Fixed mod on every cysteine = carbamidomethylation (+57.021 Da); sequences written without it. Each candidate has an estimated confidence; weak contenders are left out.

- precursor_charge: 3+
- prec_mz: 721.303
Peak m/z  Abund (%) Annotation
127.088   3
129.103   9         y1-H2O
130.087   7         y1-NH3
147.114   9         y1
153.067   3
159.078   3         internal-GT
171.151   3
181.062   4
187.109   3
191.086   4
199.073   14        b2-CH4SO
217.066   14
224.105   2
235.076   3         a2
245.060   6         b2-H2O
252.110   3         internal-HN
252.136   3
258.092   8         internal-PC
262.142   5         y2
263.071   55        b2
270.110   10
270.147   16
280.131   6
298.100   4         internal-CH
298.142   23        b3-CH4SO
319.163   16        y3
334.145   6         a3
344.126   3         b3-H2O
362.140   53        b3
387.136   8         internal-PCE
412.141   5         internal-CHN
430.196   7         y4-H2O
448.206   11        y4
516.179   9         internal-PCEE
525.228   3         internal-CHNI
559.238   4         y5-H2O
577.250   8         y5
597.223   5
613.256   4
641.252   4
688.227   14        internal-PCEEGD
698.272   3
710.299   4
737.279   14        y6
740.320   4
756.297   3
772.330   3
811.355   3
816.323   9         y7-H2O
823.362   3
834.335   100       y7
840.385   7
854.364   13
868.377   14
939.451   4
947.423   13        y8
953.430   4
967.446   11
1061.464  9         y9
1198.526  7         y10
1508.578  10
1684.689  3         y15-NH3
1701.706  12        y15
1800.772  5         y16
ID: M[Oxidation]DVVGTGQCHNIPCEEGDK - 99%
Formula: C85H136N26O34S3; Explained intensity: 73%; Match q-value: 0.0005; Protein match: Gamma-interferon-inducible protein 16 (IFI16, Q16666); Protein positions: 343-361; Species: Homo sapiens; Neutral mass: 2160.887 Da; Order taken from the database: M1-D2, G5-C9

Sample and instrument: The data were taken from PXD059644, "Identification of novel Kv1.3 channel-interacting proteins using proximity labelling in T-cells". Sample organism: Homo sapiens. Recorded for this sample: strain: Jurkat clone E6-1; material: cells; medium: RPMI-1640 with 10% FBS. Digestion enzyme: trypsin. The spectra were recorded on Q Exactive. Charge deconvolution was applied to those fragments whose charge was readable.